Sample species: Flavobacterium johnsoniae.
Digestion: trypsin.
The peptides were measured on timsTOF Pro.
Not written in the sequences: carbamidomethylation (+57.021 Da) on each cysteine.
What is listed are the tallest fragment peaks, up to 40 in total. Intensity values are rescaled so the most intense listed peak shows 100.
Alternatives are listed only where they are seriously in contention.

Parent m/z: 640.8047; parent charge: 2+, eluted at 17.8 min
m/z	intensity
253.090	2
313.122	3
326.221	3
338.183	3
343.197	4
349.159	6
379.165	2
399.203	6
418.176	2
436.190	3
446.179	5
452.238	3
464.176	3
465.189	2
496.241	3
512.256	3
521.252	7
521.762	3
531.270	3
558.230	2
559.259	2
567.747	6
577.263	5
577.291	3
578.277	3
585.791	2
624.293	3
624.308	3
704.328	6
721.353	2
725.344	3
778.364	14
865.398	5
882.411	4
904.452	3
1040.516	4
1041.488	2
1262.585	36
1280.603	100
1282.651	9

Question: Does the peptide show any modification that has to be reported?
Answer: Yes, namely cyclisation to pyroglutamate on the N-terminus.

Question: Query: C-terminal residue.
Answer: Lysine [K].

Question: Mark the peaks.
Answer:
mz,ion
349.16,a3
399.20,y3
436.19,a4
446.18,b4-H2O
464.18,b4
512.26,y9-H2O^2
521.25,y9^2
559.26,b5-H2O
567.75,b10^2
577.26,b5
704.33,y6
778.36,b7-NH3
865.40,b8-NH3
882.41,b8
904.45,y8
1041.49,y9

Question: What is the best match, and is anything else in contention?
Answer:
#1 (-17.03)-QQHSIFASHDK	0.99

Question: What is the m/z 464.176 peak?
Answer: What appears at m/z 464.176 is b4, namely the first 4 residues (QQHS), charge 1+.

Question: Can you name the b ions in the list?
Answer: b4, b5, b8 and b10.

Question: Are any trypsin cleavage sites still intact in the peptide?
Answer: No, none.

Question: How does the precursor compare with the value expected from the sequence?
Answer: Against the calculated m/z of 640.8046, the error is +0.2 ppm.